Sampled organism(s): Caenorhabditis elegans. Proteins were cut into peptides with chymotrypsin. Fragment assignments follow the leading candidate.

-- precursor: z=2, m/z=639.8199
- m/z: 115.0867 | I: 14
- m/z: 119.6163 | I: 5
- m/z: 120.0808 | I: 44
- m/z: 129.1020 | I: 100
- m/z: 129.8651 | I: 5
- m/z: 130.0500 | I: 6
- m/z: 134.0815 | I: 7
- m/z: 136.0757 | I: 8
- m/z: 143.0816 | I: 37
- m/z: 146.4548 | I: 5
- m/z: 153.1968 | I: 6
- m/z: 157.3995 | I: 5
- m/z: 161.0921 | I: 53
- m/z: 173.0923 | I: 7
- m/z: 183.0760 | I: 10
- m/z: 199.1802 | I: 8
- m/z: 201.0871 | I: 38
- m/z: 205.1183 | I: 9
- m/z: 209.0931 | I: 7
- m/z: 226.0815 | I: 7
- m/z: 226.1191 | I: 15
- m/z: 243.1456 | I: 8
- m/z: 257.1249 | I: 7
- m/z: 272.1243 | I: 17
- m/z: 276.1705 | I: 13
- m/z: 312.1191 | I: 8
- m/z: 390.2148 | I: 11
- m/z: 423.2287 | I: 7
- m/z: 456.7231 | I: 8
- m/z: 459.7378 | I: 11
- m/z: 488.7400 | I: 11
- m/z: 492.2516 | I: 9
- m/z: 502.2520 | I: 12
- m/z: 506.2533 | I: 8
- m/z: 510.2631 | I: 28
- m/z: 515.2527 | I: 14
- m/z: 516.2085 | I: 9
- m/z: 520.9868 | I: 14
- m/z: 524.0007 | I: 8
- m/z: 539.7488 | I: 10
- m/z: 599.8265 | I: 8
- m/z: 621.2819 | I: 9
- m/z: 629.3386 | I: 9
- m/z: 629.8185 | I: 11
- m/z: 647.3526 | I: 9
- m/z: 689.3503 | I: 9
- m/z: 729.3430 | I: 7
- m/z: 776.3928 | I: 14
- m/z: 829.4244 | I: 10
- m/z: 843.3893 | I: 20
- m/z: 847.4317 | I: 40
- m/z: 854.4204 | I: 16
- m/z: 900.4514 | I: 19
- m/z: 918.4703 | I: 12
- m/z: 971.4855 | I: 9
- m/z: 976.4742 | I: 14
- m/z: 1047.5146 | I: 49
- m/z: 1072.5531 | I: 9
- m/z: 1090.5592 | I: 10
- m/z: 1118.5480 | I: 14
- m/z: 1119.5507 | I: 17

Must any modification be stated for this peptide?
No reportable modification.

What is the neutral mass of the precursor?
1277.625 Da, i.e. (m/z − 1.00728) × 2.

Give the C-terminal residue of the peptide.
The residue is alanine (A).

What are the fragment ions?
{"161.0921": "y2 +AA", "276.1705": "b2 +FK", "390.2148": "b3 +N", "647.3526": "b5 +KE", "776.3928": "b6 +E", "847.4317": "b7 +A", "976.4742": "b8 +E", "488.7400": "b8(2+)", "1047.5146": "b9 +A", "1118.5480": "b10 +A", "143.0816": "y2-H2O", "629.3386": "b5-H2O", "829.4244": "b7-H2O", "515.2527": "b9-H2O(2+)", "1090.5592": "a10", "272.1243": "internal AEA", "120.0808": "Imm-F", "1119.5507": "b10+i"}

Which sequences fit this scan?
FKNKEEAEAAAA
Reliability: 99%
Alternative assignments: nothing close